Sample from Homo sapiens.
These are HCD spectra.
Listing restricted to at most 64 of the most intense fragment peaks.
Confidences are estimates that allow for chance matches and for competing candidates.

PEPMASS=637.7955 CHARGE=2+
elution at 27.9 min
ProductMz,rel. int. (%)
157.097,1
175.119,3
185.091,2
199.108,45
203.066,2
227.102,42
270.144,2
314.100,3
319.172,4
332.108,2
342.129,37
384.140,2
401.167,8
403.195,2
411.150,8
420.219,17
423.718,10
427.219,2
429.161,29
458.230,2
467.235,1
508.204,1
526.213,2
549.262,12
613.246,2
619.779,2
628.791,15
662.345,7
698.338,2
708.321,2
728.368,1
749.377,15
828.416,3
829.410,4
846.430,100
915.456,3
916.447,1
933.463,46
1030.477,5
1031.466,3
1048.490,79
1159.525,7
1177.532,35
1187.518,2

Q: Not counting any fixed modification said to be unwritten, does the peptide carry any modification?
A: No, none to report.

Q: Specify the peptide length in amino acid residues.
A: The peptide is 12 residues long.

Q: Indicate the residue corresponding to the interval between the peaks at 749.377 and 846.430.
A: The gap amounts to 97.053; the matching residue is proline (P) at residue mass 97.053.

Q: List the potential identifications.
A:
  PEDSPSLETGSR | very strong, 99%

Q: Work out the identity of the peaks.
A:
157.10	internal SP-CO
175.12	y1
185.09	internal SP
199.11	a2
203.07	internal DS
227.10	b2
314.10	internal EDS-H2O
319.17	y3
332.11	internal EDS
342.13	b3
401.17	a4
403.20	y4-NH3
411.15	b4-H2O
420.22	y4
423.72	y8 2+
427.22	internal PSLE
429.16	b4
458.23	y9-H2O 2+
467.24	y9 2+
508.20	b5-H2O
526.21	b5
549.26	y5
613.25	b6
628.79	prec-H2O 2+
662.35	y6
708.32	b7-H2O
749.38	y7
828.42	y8-H2O
829.41	y8-NH3
846.43	y8
915.46	y9-H2O
933.46	y9
1030.48	y10-H2O
1031.47	y10-NH3
1048.49	y10
1159.53	y11-H2O
1177.53	y11

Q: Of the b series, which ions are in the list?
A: b2, b3, b4, b5 and b6.

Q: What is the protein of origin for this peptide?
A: Golgi reassembly-stacking protein 1 (GORASP1, Q9BQQ3), residues 238 to 249.

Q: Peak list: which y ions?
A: y1, y3, y4, y5, y6, y7, y8, y9, y10 and y11.

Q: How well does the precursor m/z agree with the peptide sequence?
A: The m/z should be 637.7966 in theory, so the error is -1.7 ppm.